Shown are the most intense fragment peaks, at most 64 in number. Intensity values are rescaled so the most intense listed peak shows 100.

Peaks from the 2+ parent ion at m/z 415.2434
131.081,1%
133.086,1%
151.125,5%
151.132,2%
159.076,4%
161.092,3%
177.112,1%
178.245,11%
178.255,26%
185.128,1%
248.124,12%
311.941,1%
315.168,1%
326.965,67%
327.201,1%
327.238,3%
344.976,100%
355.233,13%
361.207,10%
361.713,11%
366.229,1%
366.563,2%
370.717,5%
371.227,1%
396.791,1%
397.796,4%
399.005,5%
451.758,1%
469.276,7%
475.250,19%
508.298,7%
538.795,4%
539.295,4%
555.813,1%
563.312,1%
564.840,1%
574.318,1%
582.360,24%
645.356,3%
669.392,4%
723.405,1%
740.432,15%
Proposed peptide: ALAVNISAA
P(correct): 99%
Mods: none; Explained intensity: 30%; Bonds covered: 7 of 8; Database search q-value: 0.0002; Organism: Homo sapiens; Measured neutral mass: 828.472 Da; Residues the ladder does not order: A1-L2
Fragment ions: 161.092: y2, 185.128: b2, 248.124: y3, 315.168: int(NIS), 327.201: int(VNI), 327.238: a4, 355.233: b4, 361.207: y4, 469.276: b5, 475.250: y5, 574.318: y6, 582.360: b6, 645.356: y7, 669.392: b7, 723.405: b8-NH3, 740.432: b8

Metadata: This one is from Homo sapiens. Conditions of this sample: strain: JY cell line. Enzyme field: none; sample not digested. Fragmentation was done with CID.